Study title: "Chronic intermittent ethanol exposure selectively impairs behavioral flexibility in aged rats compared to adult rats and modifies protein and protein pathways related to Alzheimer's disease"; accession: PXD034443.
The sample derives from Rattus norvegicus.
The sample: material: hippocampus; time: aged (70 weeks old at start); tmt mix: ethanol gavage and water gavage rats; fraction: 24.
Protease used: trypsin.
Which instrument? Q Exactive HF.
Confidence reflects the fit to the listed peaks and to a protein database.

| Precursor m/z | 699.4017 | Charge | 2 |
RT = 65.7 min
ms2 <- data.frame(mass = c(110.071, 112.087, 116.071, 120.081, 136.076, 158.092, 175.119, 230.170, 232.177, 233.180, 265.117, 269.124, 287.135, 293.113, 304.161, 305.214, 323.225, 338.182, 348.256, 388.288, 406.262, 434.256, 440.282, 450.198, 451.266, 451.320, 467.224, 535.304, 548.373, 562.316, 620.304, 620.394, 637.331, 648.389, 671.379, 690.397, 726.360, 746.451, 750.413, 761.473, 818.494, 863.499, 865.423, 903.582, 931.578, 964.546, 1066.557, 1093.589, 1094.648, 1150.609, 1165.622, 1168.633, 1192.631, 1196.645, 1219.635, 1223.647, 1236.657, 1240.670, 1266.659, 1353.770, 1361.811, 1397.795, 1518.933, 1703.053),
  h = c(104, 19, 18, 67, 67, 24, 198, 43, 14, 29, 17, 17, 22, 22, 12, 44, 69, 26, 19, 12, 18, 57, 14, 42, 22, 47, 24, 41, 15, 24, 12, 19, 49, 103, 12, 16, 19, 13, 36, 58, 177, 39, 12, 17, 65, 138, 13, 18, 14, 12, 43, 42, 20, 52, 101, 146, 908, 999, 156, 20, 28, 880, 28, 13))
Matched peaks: 175.119 = y1 | 304.161 = y2 | 467.224 = y3 | 637.331 = y5 | 750.413 = y6 | 863.499 = y7 | 964.546 = y8 | 434.256 = b1 | 535.304 = b2 | 648.389 = b3 | 761.473 = b4 | 818.494 = b5 | 931.578 = b6 | 1094.648 = b7 | 158.092 = y1-NH3 | 287.135 = y2-NH3 | 450.198 = y3-NH3 | 620.304 = y5-NH3 | 406.262 = a1 | 620.394 = a3 | 903.582 = a6 | 690.397 = parent-H2O 2+ | 1397.795 = parent | 112.087 = R-NH3 immonium | 136.076 = Y immonium | 305.214 = intact tag
Peptide matches:
* [TMTpro]-ETLIGIYER - very high
PTMs: a TMTpro tag on the N-terminus; Theoretical neutral mass: 1396.7887 Da; Precursor error: +0.1 ppm; Intensity explained: 40%; Cleavages seen: 8 of 8; Protein match: IQ motif and SEC7 domain-containing protein 1 (Iqsec1, A0A0G2JUG7); Observed mass: 1396.789 Da; Order not fixed by the main ion series: none